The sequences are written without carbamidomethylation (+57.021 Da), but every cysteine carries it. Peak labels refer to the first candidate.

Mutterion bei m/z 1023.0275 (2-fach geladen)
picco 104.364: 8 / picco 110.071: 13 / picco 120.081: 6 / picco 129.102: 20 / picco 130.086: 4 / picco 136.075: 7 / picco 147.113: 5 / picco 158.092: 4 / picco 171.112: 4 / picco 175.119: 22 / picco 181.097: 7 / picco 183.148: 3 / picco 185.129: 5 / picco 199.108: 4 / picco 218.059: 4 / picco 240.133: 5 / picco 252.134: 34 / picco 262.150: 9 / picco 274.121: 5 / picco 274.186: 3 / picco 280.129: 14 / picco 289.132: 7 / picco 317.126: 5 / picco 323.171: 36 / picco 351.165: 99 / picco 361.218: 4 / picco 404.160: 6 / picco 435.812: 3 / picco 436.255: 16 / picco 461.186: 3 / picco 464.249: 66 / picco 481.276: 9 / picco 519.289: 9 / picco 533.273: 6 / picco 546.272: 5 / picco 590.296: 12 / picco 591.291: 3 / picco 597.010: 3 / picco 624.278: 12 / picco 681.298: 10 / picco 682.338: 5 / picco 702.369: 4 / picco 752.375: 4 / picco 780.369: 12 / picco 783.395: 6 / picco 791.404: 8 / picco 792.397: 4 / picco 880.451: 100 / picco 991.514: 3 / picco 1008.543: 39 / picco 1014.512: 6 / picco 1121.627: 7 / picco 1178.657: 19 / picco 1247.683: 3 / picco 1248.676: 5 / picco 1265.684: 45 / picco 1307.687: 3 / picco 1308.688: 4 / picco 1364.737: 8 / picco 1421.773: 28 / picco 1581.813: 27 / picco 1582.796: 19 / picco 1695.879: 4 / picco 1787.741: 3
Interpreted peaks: y1+ +R 175.119; y2+ +S 262.150; y3+ +V 361.218; y5+ +GT 519.289; y7+ +TY 783.395; y8+ +P 880.451; y9+ +K 1008.543; y10+ +I 1121.627; y11+ +G 1178.657; y12+ +S 1265.684; y13+ +V 1364.737; y14+ +G 1421.773; y15+ +C 1581.813; y15++ 791.404; b3+ +[Gln->pyro-Glu]-QPA 280.129; b4+ +A 351.165; b5+ +L 464.249; b6+ +C 624.278; b7+ +G 681.298; b8+ +V 780.369; b16++ 792.397; y1-NH3+ 158.092; y9-NH3+ 991.514; y12-H2O+ 1247.683; a2+ 181.097; a3+ 252.134; a4+ 323.171; a5+ 436.255; a8+ 752.375; p-NH3++ 1014.512; GI internal 171.112; AL internal 185.129; PT internal 199.108; CG internal 218.059; PAA internal 240.133; LC internal 274.121; CGV internal 317.126; CGVS internal 404.160; Y immonium 136.075; y12-H2O+ iso1 1248.676
Interpretation: [Gln->pyro-Glu]-QPAALCGVSGIKPTYGTVSR, 99%
Elemental formula: C89H145N25O28S | Theoretical neutral mass: 2044.0412 Da | Error: -0.3 ppm | Bonds covered: 16 of 19 | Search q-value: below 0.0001 | Protein's organism: Bordetella bronchiseptica | Neutral mass: 2044.040 Da | Order not fixed by the main ion series: Q1-A3, T14-Y15

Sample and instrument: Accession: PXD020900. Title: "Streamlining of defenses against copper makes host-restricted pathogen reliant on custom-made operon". Origin (species): Bordetella bronchiseptica. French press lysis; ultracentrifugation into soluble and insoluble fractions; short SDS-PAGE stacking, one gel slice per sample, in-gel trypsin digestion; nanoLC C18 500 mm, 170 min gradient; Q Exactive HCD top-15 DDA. Recorded for this sample: material: cells; medium: Stainer-Scholte medium. The protease here was trypsin. Recorded on Q Exactive.